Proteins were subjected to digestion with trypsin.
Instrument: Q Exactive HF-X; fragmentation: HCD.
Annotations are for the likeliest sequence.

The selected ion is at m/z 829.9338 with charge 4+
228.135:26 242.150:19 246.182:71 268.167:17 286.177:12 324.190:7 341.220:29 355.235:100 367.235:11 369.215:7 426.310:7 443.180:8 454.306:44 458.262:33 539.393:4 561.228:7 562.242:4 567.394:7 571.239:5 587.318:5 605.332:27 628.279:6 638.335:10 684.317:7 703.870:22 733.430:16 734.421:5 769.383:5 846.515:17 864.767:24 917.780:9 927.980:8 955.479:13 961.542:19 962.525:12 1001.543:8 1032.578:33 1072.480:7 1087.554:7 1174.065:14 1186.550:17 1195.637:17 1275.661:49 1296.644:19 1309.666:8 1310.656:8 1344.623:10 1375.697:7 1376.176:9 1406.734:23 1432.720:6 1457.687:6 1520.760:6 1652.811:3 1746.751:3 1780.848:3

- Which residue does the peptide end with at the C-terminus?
  That is lysine (K).

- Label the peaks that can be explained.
  246.182	y2
458.262	y4
605.332	y5
733.430	y6
846.515	y7
961.542	y8
1032.578	y9
1195.637	y10
1309.666	y11
1406.734	y12
703.870	y12^2
1520.760	y13
1780.848	y15
1296.644	y22^2
864.767	y22^3
1375.697	y24^2
355.235	b3
454.306	b4
567.394	b5
587.318	y5-H2O
426.310	a4
539.393	a5
228.135	int QV
242.150	int IQ
341.220	int IQV
369.215	int LGTP
443.180	int PTED
571.239	int PTEDQ

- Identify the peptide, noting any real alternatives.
  IIQVLGTPTEDQLKEMNPNYADIKFPDVK 99%

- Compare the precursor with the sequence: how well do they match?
  The theoretical value, m/z 829.9338, yields a relative error of 0.0 ppm.

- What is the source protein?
  Glycogen synthase kinase 3 (PF3D7_0312400, O77344), residues 282 to 310.